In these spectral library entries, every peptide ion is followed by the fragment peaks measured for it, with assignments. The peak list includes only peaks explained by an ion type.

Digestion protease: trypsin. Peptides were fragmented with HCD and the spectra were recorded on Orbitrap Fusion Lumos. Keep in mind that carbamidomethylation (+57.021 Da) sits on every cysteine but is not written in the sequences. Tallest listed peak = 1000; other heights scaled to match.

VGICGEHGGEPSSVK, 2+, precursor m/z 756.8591
110.071 258 = immonium H
129.102 812 = a2+
130.086 400 = y1-NH3+
133.043 221 = immonium C(cam)
147.113 915 = y1+
246.182 386 = y2+
517.299 1000 = y5+
622.272 636 = y12++
678.816 239 = y13++
707.325 727 = y14++
725.343 227 = a7+
747.853 298 = parent-H2O++
748.355 377 = parent-H2O++ iso1
753.336 330 = b7+
760.383 755 = y8+
897.442 624 = y9+
996.420 759 = b10+
1083.505 507 = y11+
1243.543 228 = y12+
P(correct): 99%

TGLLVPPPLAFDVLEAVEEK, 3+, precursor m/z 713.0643
120.081 525 = immonium F
129.103 141 = y1-H2O+
147.113 224 = y1+
171.113 102 = int(GL)
183.149 110 = int(PL-CO)
211.145 92 = int(PL)
254.151 87 = b3-H2O+
258.145 122 = y2-H2O+
272.161 505 = b3+
357.250 175 = a4+
385.246 656 = b4+
387.189 95 = y3-H2O+
405.199 143 = y3+
405.251 229 = int(PPPL)
456.319 299 = a5+
466.304 113 = b5-H2O+
476.288 248 = int(PPPLA)
484.315 537 = b5+
504.265 136 = y4+
575.304 218 = y5+
581.365 112 = b6+
623.358 151 = int(PPPLAF)
704.349 522 = y6+
778.915 399 = y14++
817.432 514 = y7+
827.442 769 = y15++
827.943 1000 = y15++ iso1
916.502 198 = y8+
959.595 155 = b10+
1031.528 287 = y9+
1178.600 205 = y10+
1249.635 165 = y11+
P(correct): 99%